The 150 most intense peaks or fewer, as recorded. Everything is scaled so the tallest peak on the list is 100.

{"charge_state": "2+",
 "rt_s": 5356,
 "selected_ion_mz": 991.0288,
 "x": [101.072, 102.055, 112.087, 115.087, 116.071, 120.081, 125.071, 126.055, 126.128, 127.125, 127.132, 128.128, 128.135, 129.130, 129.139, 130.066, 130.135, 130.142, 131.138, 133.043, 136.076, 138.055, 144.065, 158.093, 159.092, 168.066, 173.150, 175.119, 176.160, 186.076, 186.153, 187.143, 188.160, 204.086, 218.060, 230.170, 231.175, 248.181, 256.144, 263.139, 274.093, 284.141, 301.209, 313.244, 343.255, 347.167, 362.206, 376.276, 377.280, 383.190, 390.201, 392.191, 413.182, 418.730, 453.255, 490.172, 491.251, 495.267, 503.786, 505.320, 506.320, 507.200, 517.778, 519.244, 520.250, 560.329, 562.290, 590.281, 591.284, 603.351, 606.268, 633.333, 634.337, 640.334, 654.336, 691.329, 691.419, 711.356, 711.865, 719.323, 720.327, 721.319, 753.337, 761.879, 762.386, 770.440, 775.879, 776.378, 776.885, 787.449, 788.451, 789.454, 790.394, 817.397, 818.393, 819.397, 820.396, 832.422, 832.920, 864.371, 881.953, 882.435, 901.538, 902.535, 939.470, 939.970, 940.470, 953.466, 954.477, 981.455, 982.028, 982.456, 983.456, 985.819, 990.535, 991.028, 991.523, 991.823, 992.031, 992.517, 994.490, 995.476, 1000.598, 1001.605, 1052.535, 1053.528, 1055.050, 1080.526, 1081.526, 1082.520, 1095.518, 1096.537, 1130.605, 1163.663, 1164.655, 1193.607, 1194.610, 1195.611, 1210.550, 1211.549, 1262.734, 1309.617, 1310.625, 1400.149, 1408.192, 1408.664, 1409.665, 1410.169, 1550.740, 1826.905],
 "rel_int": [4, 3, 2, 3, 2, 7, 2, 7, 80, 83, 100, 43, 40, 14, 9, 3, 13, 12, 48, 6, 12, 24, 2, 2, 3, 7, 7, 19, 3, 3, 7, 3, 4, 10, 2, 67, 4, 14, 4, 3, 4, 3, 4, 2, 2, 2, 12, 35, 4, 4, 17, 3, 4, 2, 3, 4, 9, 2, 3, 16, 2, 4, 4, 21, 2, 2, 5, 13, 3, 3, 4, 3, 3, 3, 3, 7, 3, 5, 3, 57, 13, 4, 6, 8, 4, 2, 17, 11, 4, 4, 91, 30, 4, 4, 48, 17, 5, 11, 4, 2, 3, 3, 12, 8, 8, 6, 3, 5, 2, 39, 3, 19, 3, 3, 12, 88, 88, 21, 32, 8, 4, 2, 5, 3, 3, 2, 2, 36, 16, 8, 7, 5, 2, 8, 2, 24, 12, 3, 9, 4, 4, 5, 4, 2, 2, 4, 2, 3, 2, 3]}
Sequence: [TMT6plex]-C[Carbamidomethyl]EAEVYVIPWEK[TMT6plex]
P(correct): 0.99
Also possible: none close
Modifications: a TMT 6/10/11-plex tag on the N-terminus, carbamidomethylation on C1 and a TMT 6/10/11-plex tag on K12
Chemical formula: C86[13C]8H143N17[15N]2O25S
Explained intensity: 77%
Bond coverage: 10 of 11
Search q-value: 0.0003
Neutral mass: 1980.043 Da
Order taken from the database: P9-W10
What each peak is: 102.055 Imm-E, 126.128 reporter, 127.125 reporter, 127.132 reporter, 128.128 reporter, 128.135 reporter, 129.130 reporter, 129.139 reporter, 130.135 reporter, 130.142 reporter, 131.138 reporter, 133.043 Imm-C(cam), 136.076 Imm-Y, 159.092 Imm-W, 230.170 intact tag, 231.175 intact tag isotope, 256.144 internal-PW-CO, 263.139 internal-VY, 284.141 internal-PW, 362.206 a1+, 376.276 y1+, 377.280 y1+ isotope, 390.201 b1+, 413.182 internal-PWE, 491.251 a2+, 505.320 y2+, 506.320 y2+ isotope, 519.244 b2+, 520.250 b2+ isotope, 562.290 a3+, 590.281 b3+, 591.284 b3+ isotope, 691.329 a4+, 719.323 b4+, 720.327 b4+ isotope, 770.440 y4-H2O+, 788.451 y4+, 789.454 y4+ isotope, 790.394 a5+, 818.393 b5+, 819.397 b5+ isotope, 820.396 b5+ 2nd isotope, 901.538 y5+, 902.535 y5+ isotope, 953.466 a6+, 954.477 a6+ isotope, 981.455 b6+, 982.028 prec-H2O++, 982.456 b6+ isotope, 983.456 b6+ 2nd isotope, 991.028 prec++, 991.523 prec++ isotope, 992.031 prec++ 2nd isotope, 1000.598 y6+, 1001.605 y6+ isotope, 1052.535 a7+, 1080.526 b7+, 1081.526 b7+ isotope, 1082.520 b7+ 2nd isotope, 1163.663 y7+, 1193.607 b8+, 1194.610 b8+ isotope, 1195.611 b8+ 2nd isotope, 1262.734 y8+

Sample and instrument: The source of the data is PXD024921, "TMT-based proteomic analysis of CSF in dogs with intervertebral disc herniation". Sample origin: Canis lupus familiaris. Sample conditions: material: cerebrospinal fluid; multiplexed groups: intervertebral disc herniation and healthy control, with pooled internal standard. The digest was prepared with trypsin. The peptides were measured on Q Exactive Plus.